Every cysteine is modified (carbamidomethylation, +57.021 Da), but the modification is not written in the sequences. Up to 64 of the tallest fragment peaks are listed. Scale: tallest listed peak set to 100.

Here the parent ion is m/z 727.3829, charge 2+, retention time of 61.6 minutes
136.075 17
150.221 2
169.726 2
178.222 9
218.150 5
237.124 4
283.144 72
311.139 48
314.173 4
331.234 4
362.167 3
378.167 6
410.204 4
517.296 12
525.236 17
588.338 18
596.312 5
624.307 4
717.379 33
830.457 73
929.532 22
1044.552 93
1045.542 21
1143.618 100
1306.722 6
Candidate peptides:
#1 FYVDVLEAGELAK (confidence 0.99)
Chemical formula: C68H104N14O21
Monoisotopic mass: 1452.7500 Da
Share of listed intensity explained: 91%
Protein: Probable N-acetyltransferase san (san, Q9NHD5)
Protein's organism: Drosophila melanogaster
Neutral mass: 1452.751 Da
Ion assignments: y2 218.150 | y3 331.234 | y5 517.296 | y6 588.338 | y7 717.379 | y8 830.457 | y9 929.532 | y10 1044.552 | y11 1143.618 | b2 311.139 | b3 410.204 | b4 525.236 | b5 624.307 | a2 283.144 | int. VDV 314.173 | int. YVD 378.167 | immonium Y 136.075

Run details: Organism(s): Drosophila melanogaster. Affinity purification coupled to mass spectrometry was used to identify proteins associated with four Polycomb Response Element DNA-binding factors (Combgap, Psq, Zeste and Adf1) in Drosophila. Nuclear extracts from S2 cells were immunoprecipitated with polyclonal antibodies against each factor or with non-immune rabbit IgG as a control, each in triplicate. Proteolytic enzyme: trypsin. The spectra were recorded on Orbitrap Fusion Lumos.